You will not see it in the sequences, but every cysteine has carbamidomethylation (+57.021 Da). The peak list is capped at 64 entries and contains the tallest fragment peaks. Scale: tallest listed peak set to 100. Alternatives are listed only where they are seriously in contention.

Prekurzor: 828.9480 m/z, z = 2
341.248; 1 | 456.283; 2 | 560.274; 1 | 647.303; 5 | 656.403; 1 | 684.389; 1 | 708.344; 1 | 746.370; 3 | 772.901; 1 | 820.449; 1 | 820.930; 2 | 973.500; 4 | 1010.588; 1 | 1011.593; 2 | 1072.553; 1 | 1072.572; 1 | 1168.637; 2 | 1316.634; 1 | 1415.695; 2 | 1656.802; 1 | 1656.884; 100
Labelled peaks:
ion	m/z
y(4)+	560.274
y(5)+	647.303
y(6)+	746.370
y(8)+	973.500
y(9)+	1072.572
y(11)+	1316.634
y(12)+	1415.695
y(12)++	708.344
b(3)+	341.248
b(4)+	456.283
b(6)+	684.389
b(9)+	1010.588
p-NH3++	820.449
p+	1656.884
Putative IDs:
* LKVDEVNLVSSYYK, probability 0.99
Backbone bonds with an ion: 8 of 13
Protein: DUF3570 domain-containing protein (SAMN05444388_12510, A0A1M5W928)
Species: Flavobacterium johnsoniae
Observed mass: 1655.881 Da

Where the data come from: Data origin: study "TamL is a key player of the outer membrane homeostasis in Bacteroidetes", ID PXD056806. The sample material stems from Flavobacterium johnsoniae. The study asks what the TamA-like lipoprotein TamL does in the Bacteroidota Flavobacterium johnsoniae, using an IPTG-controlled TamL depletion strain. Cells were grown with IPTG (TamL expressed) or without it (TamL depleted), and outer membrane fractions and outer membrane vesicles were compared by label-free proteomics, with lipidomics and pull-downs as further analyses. Conditions of this sample: medium: CYE medium. Enzyme used for proteolysis: trypsin. MS/MS acquired on timsTOF Pro.